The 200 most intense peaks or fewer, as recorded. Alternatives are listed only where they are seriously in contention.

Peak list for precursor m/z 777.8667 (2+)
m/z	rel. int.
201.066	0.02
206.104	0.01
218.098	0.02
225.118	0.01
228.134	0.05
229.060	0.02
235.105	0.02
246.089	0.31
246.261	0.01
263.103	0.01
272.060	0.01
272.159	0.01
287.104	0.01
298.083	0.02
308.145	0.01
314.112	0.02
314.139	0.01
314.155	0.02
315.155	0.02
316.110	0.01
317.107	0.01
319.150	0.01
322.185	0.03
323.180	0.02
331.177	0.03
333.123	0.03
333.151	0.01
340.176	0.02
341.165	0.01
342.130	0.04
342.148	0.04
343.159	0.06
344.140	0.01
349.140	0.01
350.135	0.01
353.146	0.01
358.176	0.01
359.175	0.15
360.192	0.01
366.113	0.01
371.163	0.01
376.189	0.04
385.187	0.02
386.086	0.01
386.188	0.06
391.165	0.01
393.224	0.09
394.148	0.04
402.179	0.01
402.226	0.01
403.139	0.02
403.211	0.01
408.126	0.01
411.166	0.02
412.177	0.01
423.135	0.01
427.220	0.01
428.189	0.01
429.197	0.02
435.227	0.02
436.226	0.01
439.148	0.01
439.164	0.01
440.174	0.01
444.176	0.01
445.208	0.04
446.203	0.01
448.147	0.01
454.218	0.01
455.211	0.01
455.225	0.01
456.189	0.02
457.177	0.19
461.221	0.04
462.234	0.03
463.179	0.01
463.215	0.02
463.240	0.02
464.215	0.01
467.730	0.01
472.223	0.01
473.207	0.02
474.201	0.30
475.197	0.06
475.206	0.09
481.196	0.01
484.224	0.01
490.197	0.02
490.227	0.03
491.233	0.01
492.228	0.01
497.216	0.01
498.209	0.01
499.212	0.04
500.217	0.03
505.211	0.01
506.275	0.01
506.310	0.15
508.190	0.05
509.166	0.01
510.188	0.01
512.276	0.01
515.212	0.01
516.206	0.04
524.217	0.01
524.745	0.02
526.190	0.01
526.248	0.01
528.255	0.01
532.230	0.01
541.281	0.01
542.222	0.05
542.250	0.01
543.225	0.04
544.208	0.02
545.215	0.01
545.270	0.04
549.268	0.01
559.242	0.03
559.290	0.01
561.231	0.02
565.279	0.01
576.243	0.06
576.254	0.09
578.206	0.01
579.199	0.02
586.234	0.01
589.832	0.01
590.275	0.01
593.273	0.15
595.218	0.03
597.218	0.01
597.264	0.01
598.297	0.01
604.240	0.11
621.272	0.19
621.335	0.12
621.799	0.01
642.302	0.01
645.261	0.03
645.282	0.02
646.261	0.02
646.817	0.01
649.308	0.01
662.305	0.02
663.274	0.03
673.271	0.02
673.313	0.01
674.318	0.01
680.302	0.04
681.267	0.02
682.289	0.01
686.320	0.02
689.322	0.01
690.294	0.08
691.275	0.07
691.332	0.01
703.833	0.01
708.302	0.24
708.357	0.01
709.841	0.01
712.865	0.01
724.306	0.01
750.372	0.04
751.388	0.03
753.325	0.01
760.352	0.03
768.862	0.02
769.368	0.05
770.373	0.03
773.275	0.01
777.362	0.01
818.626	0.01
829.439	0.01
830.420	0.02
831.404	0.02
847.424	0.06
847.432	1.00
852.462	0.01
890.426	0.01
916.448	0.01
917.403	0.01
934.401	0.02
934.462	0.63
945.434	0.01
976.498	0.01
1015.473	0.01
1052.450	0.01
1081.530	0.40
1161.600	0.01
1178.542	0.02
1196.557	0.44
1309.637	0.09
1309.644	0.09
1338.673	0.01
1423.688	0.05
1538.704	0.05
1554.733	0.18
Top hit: MNLDFSPEDLAFR
How sure: 0.99
Neutral mass: 1553.719 Da; Order not shown by the fragments: F12-R13
Fragment matches:
| m/z | ion |
|---|---|
| 218.098 | a2+ |
| 228.134 | int(NL) |
| 235.105 | int(FS) |
| 246.089 | b2+ |
| 263.103 | int(DF) |
| 322.185 | y2+ |
| 331.177 | a3+ |
| 341.165 | b3-H2O+ |
| 342.130 | int(PED) |
| 342.148 | b3-NH3+ |
| 343.159 | int(NLD) |
| 350.135 | int(DFS) |
| 359.175 | b3+ |
| 376.189 | int(LDF) |
| 393.224 | y3+ |
| 429.197 | int(EDLA) |
| 455.211 | int(PEDL) |
| 456.189 | b4-H2O+ |
| 457.177 | b4-NH3+ |
| 474.201 | b4+ |
| 475.206 | b4+ isotope |
| 490.227 | int(NLDF) |
| 491.233 | int(NLDF) isotope |
| 506.310 | y4+ |
| 526.248 | int(PEDLA) |
| 590.275 | y10-NH3++ |
| 593.273 | a5+ |
| 604.240 | b5-NH3+ |
| 621.272 | b5+ |
| 621.335 | y5+ |
| 646.817 | y11-NH3++ |
| 680.302 | a6+ |
| 690.294 | b6-H2O+ |
| 691.275 | b6-NH3+ |
| 703.833 | y12-NH3++ |
| 708.302 | b6+ |
| 750.372 | y6+ |
| 768.862 | parent-H2O++ |
| 847.432 | y7+ |
| 916.448 | y8-H2O+ |
| 934.401 | b8+ |
| 934.462 | y8+ |
| 1081.530 | y9+ |
| 1178.542 | y10-H2O+ |
| 1196.557 | y10+ |
| 1309.644 | y11+ |
| 1423.688 | y12+ |
| 1554.733 | parent+ |

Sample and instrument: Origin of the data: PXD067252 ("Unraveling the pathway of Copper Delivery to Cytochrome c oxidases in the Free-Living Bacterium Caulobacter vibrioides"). Sample organism: Caulobacter vibrioides NA1000. Conditions of this sample: strain: NA1000; material: whole cells. Enzyme: trypsin. The instrument was timsTOF Pro.